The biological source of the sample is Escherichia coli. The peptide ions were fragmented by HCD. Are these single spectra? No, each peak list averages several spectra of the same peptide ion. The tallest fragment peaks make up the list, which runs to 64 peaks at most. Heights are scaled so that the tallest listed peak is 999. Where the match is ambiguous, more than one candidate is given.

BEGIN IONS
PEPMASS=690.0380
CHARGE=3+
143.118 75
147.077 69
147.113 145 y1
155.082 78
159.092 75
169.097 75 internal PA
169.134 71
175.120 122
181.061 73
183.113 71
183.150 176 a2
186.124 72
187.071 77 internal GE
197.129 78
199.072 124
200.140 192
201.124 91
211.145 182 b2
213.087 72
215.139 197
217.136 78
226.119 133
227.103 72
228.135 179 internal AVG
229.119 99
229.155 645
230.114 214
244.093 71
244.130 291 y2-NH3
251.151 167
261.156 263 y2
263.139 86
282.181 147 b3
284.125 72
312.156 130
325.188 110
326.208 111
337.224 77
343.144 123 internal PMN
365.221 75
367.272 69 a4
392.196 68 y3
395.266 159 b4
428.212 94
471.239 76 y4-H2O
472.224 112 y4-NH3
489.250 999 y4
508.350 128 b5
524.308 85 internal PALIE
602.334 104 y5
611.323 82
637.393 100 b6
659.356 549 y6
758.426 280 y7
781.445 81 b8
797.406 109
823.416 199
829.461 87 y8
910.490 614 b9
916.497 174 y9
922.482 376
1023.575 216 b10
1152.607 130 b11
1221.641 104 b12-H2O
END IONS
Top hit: LPALIESGELESAVGLPMNK, confident, 99%
PTMs: none | Elemental formula: C91H154N22O30S | Calculated monoisotopic mass: 2067.0922 Da | Bond coverage: 17 of 19 | Order taken from the database: L1-P2, S7-G8